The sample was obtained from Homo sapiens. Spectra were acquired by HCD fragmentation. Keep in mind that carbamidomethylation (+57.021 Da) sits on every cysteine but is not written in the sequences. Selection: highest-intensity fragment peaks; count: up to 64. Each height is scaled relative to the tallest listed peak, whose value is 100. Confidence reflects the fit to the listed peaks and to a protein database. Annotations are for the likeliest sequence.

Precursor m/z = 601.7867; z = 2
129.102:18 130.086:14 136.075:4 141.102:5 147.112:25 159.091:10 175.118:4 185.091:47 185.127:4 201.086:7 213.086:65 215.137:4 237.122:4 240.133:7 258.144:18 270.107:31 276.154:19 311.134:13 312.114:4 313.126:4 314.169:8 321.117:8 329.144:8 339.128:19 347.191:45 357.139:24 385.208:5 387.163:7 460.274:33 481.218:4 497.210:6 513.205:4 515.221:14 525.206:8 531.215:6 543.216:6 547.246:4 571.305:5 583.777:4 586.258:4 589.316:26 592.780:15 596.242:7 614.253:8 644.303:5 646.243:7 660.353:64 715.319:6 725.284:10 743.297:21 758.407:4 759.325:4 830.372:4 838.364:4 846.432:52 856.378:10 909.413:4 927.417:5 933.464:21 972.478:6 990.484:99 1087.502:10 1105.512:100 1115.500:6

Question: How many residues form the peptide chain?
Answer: Length: 11 residues.

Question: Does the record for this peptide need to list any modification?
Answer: Yes, the peptide bears deamidation on Q7.

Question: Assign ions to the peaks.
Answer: 147.11 is y1; 276.15 is y2; 347.19 is y3; 460.27 is y4; 589.32 is y5; 660.35 is y6; 846.43 is y7; 933.46 is y8; 990.48 is y9; 1105.51 is y10; 213.09 is b2; 270.11 is b3; 357.14 is b4; 543.22 is b5; 614.25 is b6; 743.30 is b7; 856.38 is b8; 927.42 is b9; 129.10 is y1-H2O; 130.09 is y1-NH3; 258.14 is y2-H2O; 571.31 is y5-H2O; 972.48 is y9-H2O; 1087.50 is y10-H2O; 339.13 is b4-H2O; 525.21 is b5-H2O; 596.24 is b6-H2O; 725.28 is b7-H2O; 838.36 is b8-H2O; 909.41 is b9-H2O; 185.09 is a2; 329.14 is a4; 515.22 is a5; 586.26 is a6; 592.78 is precursor-H2O^2+; 185.13 is int IA; 201.09 is int AQ(deam); 314.17 is int AQ(deam)I; 385.21 is int AQ(deam)IA; 387.16 is int WAQ(deam); 159.09 is imm. W

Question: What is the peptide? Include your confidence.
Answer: PDGSWAQ(deam)IAEK - near certain

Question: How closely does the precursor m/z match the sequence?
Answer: Theoretical m/z 601.7880; mass error -2.2 ppm.